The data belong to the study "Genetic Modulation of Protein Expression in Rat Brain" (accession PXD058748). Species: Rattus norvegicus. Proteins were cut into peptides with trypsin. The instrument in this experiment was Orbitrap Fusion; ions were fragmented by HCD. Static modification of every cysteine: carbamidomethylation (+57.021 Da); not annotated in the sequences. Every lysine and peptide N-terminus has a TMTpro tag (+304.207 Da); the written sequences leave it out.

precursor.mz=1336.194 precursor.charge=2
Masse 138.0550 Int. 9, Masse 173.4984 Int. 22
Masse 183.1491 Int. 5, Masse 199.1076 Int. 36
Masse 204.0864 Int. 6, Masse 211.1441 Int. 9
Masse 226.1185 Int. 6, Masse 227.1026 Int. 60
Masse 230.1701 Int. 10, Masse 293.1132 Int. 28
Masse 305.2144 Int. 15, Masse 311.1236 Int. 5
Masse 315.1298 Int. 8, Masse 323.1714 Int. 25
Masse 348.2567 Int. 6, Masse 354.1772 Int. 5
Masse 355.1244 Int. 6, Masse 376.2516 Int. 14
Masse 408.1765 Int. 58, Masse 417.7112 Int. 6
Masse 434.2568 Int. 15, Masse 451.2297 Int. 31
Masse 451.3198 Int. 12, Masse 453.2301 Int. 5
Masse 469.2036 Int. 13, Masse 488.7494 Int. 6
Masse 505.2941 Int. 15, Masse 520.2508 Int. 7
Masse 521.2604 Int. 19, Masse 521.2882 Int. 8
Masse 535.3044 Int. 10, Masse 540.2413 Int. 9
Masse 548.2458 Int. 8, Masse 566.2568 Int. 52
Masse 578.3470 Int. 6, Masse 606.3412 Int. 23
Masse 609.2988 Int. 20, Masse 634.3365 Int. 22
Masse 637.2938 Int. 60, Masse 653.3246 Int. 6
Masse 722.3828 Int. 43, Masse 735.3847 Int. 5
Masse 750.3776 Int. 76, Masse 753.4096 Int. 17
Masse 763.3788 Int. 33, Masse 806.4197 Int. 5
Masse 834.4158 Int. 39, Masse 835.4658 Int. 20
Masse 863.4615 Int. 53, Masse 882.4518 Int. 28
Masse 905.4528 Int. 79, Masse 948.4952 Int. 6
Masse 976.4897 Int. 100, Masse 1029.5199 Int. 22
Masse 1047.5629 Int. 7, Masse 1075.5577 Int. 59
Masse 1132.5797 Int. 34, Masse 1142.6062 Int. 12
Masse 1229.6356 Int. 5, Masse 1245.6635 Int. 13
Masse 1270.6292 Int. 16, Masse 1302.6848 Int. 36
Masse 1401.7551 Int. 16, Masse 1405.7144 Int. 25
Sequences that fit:
1. AEEEAAAVGLGVPPQQDAILPEY, probability 0.99
PTMs: only the fixed ones
Formula: C113[13C]7H188N26[15N]2O40
Share of listed intensity explained: 68%
From protein: Calcium/calmodulin-dependent protein kinase type IV (Camk4, P13234)
Organism: Rattus norvegicus
Residues whose order the peaks leave open: P13-I19, E22-Y23
Assignments:
m/z 183.15: internal LP-CO
m/z 199.11: internal PE-CO
m/z 211.14: internal LP
m/z 226.12: internal PQ
m/z 227.10: internal PE
m/z 293.11: y2-H2O
m/z 305.21: whole tag
m/z 311.12: y2
m/z 315.13: internal QDA
m/z 323.17: internal PPQ
m/z 348.26: a1
m/z 354.18: internal PQQ
m/z 376.25: b1
m/z 408.18: y3
m/z 451.23: internal PPQQ
m/z 469.20: internal PQQD
m/z 505.29: b2
m/z 521.26: y4
m/z 540.24: internal PQQDA
m/z 566.26: internal PPQQD
m/z 606.34: a3
m/z 634.34: b3
m/z 637.29: internal PPQQDA
m/z 653.32: internal PQQDAI
m/z 735.38: a4
m/z 763.38: b4
m/z 806.42: a5
m/z 834.42: b5
m/z 905.45: b6
m/z 948.50: a7
m/z 976.49: b7
m/z 1047.56: a8
m/z 1075.56: b8
m/z 1132.58: b9
m/z 1245.66: b10
m/z 1270.63: y11
m/z 1302.68: b11
m/z 1401.76: b12